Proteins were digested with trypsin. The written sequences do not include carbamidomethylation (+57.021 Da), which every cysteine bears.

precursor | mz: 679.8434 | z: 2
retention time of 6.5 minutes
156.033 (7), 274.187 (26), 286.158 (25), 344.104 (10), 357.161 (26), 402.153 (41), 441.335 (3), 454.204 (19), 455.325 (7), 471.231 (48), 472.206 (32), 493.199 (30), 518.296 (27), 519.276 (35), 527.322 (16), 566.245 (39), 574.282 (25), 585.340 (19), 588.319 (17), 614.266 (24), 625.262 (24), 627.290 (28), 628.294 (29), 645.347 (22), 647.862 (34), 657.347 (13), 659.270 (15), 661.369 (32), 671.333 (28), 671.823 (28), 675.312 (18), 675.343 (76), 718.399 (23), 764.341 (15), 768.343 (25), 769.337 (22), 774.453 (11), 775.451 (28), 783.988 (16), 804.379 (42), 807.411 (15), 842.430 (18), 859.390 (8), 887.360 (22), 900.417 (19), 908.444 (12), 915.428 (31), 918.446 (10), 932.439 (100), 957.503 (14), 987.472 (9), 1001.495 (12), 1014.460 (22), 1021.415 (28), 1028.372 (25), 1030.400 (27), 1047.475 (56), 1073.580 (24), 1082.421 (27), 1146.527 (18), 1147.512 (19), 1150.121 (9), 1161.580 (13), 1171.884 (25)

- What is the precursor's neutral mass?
  The neutral mass is 1357.672 Da, from (m/z − 1.00728) × 2.

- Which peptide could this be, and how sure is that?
  LVVDQESADQVR
Probability correct: 99%

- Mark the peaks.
  y_2 = 274.187 | internal VDQE = 472.206 | y_5 = 588.319 | parent-NH3++ = 671.333 | y_6 = 675.343 | y_7 = 804.379 | b_8 = 842.430 | y_8-NH3 = 915.428 | y_8 = 932.439 | y_9 = 1047.475 | y_10 = 1146.527